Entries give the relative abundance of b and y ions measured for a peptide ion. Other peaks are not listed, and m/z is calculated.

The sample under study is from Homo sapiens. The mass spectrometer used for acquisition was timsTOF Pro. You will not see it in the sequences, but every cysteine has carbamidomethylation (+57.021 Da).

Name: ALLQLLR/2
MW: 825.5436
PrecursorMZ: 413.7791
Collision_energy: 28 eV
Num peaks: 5
288.20 45 y2
401.29 30 y3
529.35 69 y4
642.43 100 y5
755.51 33 y6

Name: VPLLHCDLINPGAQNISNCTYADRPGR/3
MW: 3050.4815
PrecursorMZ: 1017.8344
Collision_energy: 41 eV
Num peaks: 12
310.21 99 b3
485.29 94 y4
560.36 96 b5
648.79 99 y11(2+)
720.39 91 b6
995.96 83 y18(2+)
1052.50 100 y19(2+)
1166.56 92 y21(2+)
1284.10 57 b23(2+)
1315.10 9 y23(2+)
1371.65 53 y24(2+)
1439.19 64 b26(2+)

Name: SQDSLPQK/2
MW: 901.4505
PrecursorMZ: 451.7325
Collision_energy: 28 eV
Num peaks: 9
216.10 46 b2
275.17 37 y2
331.12 25 b3
372.22 81 y3
418.16 32 b4
485.31 43 y4
572.34 45 y5
687.37 100 y6
815.43 20 y7

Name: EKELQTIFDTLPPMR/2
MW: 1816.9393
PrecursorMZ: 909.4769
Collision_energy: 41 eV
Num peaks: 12
387.19 73 b3
500.26 73 y4
500.27 100 b4
729.38 45 b6
829.42 75 y7
842.46 32 b7
976.49 26 y8
1089.58 36 y9
1190.62 41 y10
1205.60 36 b10
1318.68 39 y11
1318.69 37 b11

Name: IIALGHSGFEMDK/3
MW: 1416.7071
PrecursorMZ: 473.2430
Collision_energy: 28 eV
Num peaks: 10
393.18 100 y3
504.22 34 y9(2+)
522.22 40 y4
560.76 40 y10(2+)
596.28 36 y11(2+)
652.82 15 y12(2+)
669.29 64 y5
726.31 28 y6
813.34 15 y7
1007.43 4 y9

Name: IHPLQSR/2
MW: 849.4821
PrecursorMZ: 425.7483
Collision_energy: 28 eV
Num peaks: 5
251.15 31 b2
390.21 20 y3
503.29 10 y4
600.35 100 y5
737.41 23 y6

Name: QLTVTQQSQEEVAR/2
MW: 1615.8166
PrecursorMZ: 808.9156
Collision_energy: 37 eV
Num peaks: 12
345.22 70 y3
442.27 73 b4
474.27 79 y4
603.31 100 y5
671.37 82 b6
731.37 69 y6
818.40 65 y7
946.46 73 y8
1074.52 60 y9
1175.57 87 y10
1274.63 11 y11
1375.68 43 y12

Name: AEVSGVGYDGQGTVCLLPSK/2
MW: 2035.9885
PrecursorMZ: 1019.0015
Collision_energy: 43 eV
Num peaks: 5
331.20 100 y3
717.40 16 y6
878.39 36 b9
917.51 29 y8
1494.73 49 y14

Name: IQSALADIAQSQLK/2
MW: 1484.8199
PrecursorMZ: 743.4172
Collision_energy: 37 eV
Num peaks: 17
242.15 58 b2
329.18 55 b3
400.22 52 b4
475.29 40 y4
513.30 55 b5
584.34 40 b6
603.35 35 y5
674.38 48 y6
699.37 35 b7
787.47 46 y7
812.45 81 b8
883.49 44 b9
902.49 47 y8
973.53 100 y9
1086.62 90 y10
1157.65 36 y11
1244.68 42 y12

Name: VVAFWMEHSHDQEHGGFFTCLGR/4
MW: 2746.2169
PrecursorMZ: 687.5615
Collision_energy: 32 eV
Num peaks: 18
505.26 72 y4
576.27 79 y10(2+)
606.30 53 y5
640.80 65 y11(2+)
704.82 60 y12(2+)
753.37 78 y6
762.34 95 y13(2+)
830.87 72 y14(2+)
863.41 59 b7
867.38 48 b14(2+)
874.38 67 y15(2+)
900.44 49 y7
942.91 92 y16(2+)
957.46 45 y8
1007.43 58 y17(2+)
1014.48 100 y9
1151.54 97 y10
1165.99 65 y19(2+)

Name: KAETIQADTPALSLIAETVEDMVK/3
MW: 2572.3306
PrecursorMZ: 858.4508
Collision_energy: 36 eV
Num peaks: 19
475.73 70 y8(2+)
620.33 100 b12(2+)
621.29 28 y5
663.85 47 b13(2+)
671.37 61 b6
720.36 43 y6
776.93 47 b15(2+)
808.43 80 y15(2+)
812.45 60 b16(2+)
821.41 66 y7
876.97 61 b17(2+)
950.45 44 y8
958.48 47 b9
1021.49 66 y9
1126.57 36 b11
1134.57 39 y10
1239.66 46 b12
1326.69 46 b13
1334.69 79 y12